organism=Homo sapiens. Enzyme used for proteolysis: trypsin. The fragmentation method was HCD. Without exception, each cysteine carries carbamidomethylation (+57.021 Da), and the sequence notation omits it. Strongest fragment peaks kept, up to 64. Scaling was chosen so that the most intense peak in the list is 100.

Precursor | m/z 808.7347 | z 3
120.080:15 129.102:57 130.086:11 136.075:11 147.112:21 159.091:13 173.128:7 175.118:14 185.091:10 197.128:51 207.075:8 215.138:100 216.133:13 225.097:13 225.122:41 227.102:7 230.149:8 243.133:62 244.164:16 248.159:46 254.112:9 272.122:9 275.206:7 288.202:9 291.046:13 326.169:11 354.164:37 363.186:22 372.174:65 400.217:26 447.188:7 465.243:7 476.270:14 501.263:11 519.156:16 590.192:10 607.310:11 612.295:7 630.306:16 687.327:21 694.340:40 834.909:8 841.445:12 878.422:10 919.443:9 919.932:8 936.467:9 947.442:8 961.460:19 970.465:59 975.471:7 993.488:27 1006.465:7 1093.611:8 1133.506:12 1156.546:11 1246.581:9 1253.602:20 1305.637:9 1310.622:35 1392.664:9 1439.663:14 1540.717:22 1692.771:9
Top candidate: ELELPSSKTEGPYGEISMLDTK (0.99)
Modified residues: none
Molecular formula: C105H170N24O39S
Theoretical neutral mass: 2423.1778 Da
Share of listed intensity explained: 73%
Bonds covered: 18 of 21
Precursor neutral mass: 2423.182 Da
Order not shown by the fragments: E1-L2, P5-S6, E15-I16
Ions assigned:
  147.112 y1
  248.159 y2
  363.186 y3
  476.270 y4
  607.310 y5
  694.340 y6
  936.467 y8
  993.488 y9
  1156.546 y10
  1253.602 y11
  1310.622 y12
  1439.663 y13
  1540.717 y14
  834.909 y15²⁺
  878.422 y16²⁺
  970.465 y18²⁺
  243.133 b2
  372.174 b3
  129.102 y1-H2O
  130.086 y1-NH3
  230.149 y2-H2O
  919.443 y8-NH3
  975.471 y9-H2O
  961.460 y18-H2O²⁺
  225.122 b2-H2O
  354.164 b3-H2O
  215.138 a2
  185.091 PS internal
  216.133 SK internal
  254.112 PSS-H2O internal
  272.122 PSS internal
  400.217 PSSK internal
  447.188 EGPY internal
  501.263 PSSKT internal
  630.306 PSSKTE internal
  136.075 immonium Y